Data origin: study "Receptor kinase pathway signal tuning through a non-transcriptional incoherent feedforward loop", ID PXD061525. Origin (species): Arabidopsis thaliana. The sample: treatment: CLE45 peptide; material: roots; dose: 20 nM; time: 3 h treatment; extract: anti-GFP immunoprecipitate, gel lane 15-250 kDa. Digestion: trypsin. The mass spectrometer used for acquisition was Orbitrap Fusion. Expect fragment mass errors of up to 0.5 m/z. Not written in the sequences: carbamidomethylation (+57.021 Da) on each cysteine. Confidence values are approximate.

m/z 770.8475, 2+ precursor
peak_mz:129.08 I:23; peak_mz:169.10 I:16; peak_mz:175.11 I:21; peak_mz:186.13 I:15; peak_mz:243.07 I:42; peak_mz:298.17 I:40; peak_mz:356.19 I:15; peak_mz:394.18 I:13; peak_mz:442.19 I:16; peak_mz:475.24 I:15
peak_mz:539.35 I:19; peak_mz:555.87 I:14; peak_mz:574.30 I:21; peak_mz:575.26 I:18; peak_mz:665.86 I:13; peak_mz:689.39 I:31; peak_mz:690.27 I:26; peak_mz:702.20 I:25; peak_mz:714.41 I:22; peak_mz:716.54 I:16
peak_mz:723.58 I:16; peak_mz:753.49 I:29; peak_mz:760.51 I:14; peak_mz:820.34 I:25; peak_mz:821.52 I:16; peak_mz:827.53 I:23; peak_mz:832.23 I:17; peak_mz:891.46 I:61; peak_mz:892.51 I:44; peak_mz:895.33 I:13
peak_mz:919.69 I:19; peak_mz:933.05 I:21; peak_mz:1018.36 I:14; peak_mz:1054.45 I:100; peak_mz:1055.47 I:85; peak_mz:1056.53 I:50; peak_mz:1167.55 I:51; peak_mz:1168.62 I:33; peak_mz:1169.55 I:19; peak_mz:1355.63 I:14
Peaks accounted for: 175.11 -> y1; 475.24 -> y4; 574.30 -> y5; 689.39 -> y6; 820.34 -> y7; 891.46 -> y8; 1054.45 -> y9; 1167.55 -> y10; 1355.63 -> y12; 186.13 -> b2; 243.07 -> b3; 169.10 -> b2-NH3; 356.19 -> b4-H2O; 821.52 -> y7 isotope; 892.51 -> y8 isotope; 1055.47 -> y9 isotope; 1168.62 -> y10 isotope
Peptide matches:
1) GQGMIYAMDVNEGR: 99%
Chemical formula: C63H101N19O22S2; Error: -0.4 ppm; Explained intensity: 56%; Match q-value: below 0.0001; Measured neutral mass: 1539.680 Da